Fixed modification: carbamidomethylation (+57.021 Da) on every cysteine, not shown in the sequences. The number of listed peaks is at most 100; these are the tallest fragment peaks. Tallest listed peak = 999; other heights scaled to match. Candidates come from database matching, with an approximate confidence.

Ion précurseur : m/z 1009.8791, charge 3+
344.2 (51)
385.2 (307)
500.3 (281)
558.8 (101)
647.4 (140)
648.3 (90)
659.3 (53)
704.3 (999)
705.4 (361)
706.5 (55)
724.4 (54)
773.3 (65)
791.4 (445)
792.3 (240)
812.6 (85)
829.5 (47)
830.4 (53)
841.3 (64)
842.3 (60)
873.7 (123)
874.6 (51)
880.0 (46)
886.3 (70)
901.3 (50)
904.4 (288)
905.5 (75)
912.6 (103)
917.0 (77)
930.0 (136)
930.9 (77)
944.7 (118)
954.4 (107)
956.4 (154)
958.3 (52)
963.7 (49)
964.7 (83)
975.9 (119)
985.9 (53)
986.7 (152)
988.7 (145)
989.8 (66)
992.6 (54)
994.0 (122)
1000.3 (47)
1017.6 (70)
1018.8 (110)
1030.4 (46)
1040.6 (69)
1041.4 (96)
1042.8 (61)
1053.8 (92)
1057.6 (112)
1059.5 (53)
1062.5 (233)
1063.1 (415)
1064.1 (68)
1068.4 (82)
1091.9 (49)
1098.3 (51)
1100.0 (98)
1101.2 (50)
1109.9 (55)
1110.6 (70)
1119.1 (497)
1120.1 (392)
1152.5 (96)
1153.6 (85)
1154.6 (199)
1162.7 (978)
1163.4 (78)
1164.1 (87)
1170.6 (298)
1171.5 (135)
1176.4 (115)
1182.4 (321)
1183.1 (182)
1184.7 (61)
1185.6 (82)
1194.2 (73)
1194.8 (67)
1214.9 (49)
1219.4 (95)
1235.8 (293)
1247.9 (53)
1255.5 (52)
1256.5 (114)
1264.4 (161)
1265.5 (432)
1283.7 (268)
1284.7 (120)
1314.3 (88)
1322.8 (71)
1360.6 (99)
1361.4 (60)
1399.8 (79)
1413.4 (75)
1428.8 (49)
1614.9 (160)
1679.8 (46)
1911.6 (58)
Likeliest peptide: TLETLTGIDLIIDDTPEAVILSGFDPIR - 99%
Mods: none; Calculated mass: 3026.6063 Da; Precursor error: +3.0 ppm; Cleavages seen: 17 of 27; Protein: Ribonuclease Y (rny, A0ABT5UV70); Protein's organism: Eubacterium limosum; Stretches of unproven order: T1-E3, T4-L5, G7-I8, D13-T15, P16-A18, P26-R28
Peak identities:
704.3 → y6
1162.7 → b22^2+
1119.1 → b21^2+
791.4 → y7
705.4 → y6 iso1
1182.4 → b23-H2O^2+
385.2 → y3
1170.6 → b11
1235.8 → y23^2+
904.4 → y8
500.3 → y4
1283.7 → b12
792.3 → y7 iso1
1062.5 → b20^2+
1614.9 → b15
956.4 → b18^2+
647.4 → y5
930.0 → y17^2+
1171.5 → b11 iso1
1284.7 → b12 iso1
1057.6 → b10
558.8 → y10^2+
1100.0 → y20^2+
1152.5 → b11-H2O
1053.8 → b20-H2O^2+
1153.6 → b11-H2O iso1
1185.6 → y22^2+
905.5 → y8 iso1
1017.6 → y9
773.3 → y7-H2O
1042.8 → y19^2+
985.9 → y18^2+
659.3 → b6
344.2 → b3
829.5 → b8

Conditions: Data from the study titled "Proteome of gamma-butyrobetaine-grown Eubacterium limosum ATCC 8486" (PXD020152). The sample originates from Eubacterium limosum. Conditions of this sample: strain: ATCC 8486; genome: CP019962.1; material: cells; treatment: gamma-butyrobetaine as growth substrate; dose: 50 mM; medium: defined anaerobic low salt medium. Proteins were digested with trypsin. Note that the instrument was Orbitrap Fusion. Fragments were measured at unit resolution, so match them within 0.5 m/z.